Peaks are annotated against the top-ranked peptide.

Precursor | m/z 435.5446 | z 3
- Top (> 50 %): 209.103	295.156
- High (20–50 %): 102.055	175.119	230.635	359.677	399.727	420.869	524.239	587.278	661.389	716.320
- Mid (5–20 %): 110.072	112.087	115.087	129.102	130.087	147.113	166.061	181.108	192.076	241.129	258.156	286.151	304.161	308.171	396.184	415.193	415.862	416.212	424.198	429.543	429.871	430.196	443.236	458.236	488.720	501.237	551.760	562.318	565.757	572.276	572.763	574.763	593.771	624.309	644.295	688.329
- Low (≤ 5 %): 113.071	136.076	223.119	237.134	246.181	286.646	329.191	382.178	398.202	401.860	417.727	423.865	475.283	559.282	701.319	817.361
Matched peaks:
  175.119 y1 +R
  304.161 y2 +E
  230.635 y3²⁺ +R
  295.156 y4²⁺ +E
  359.677 y5²⁺ +E
  424.198 y6²⁺ +E
  488.720 y7²⁺ +E
  524.239 y8²⁺ +A
  401.860 y9³⁺ +R
  258.156 b2 +TR
  329.191 b3 +A
  458.236 b4 +E
  587.278 b5 +E
  716.320 b6 +E
  501.237 b8²⁺ +ER
  565.757 b9²⁺ +E
  286.151 y2-H2O
  443.236 y3-NH3
  572.276 y4-NH3
  286.646 y4-NH3²⁺
  701.319 y5-NH3
  415.193 y6-H2O²⁺
  593.771 y9-NH3²⁺
  241.129 b2-NH3
  559.282 a5
  688.329 a6
  429.543 p-H2O³⁺
  429.871 p-NH3³⁺
  102.055 Imm-E
  112.087 Imm-R-NH3
Ranking:
* TRAEEEERER 0.99
Molecular formula: C50H85N19O22
Monoisotopic mass: 1303.6117 Da
Explained intensity: 55%
Backbone bonds with an ion: 9 of 9
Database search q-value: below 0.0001
Residues whose order the peaks leave open: none
Probable co-eluting peptide: AHVSTQVK, charge 2, m/z 435.25; its peaks: y1 147.113, b2 209.103, y2 246.181, b3 308.171, y4 475.283, y5 562.318, b6 624.309, y6 661.389

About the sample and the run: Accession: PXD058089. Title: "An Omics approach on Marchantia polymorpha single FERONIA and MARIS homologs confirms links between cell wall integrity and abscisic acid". Origin (species): Marchantia polymorpha. Sample conditions: run type: fraction series; material: thallus with rhizoids; pooled conditions: Tak-1, Tak-2, Mpfer-1, Mpmri-1; extract: strong cation exchange fractionation; fraction: SCX fraction 8. Proteins were cut into peptides with trypsin. The spectra come from Q Exactive Plus, and fragmentation was by HCD.